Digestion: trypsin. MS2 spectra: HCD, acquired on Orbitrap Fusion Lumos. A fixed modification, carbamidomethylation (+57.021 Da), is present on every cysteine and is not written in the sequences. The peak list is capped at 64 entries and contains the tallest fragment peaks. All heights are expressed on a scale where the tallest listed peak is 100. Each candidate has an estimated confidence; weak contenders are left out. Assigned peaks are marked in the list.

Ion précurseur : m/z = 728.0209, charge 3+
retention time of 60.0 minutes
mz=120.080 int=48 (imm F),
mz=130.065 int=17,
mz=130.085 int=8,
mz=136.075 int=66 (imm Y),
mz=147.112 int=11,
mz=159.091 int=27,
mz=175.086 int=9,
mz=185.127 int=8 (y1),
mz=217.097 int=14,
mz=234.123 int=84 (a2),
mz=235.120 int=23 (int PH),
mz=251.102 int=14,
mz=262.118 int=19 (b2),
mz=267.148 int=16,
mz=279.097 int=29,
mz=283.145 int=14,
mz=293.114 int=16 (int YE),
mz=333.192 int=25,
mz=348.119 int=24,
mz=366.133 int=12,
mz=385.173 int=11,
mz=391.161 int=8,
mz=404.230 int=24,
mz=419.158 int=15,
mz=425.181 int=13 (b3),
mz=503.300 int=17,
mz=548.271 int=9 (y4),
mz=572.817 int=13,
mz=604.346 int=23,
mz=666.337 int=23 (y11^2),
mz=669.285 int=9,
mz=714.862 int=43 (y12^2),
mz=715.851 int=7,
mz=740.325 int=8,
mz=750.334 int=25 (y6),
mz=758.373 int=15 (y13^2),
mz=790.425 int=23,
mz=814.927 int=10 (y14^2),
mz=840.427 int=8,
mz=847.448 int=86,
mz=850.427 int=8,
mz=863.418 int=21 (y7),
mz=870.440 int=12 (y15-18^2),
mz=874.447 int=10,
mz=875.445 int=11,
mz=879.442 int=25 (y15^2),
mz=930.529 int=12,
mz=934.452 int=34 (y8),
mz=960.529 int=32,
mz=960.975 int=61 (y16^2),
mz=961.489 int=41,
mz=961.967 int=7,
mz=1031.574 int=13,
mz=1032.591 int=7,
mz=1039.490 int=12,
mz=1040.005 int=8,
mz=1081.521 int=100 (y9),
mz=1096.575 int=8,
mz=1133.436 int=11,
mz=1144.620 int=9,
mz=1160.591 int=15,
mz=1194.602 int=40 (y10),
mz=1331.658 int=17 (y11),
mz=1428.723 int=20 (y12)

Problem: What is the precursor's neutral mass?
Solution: Multiplying (m/z − 1.00728) by 3 gives a neutral mass of 2181.041 Da.

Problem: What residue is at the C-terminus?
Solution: Arginine (R)

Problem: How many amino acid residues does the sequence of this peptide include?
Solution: Number of residues: 18.

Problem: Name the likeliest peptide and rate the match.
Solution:
1. NFYELSPHIFALSDEAYR(+10) - 99%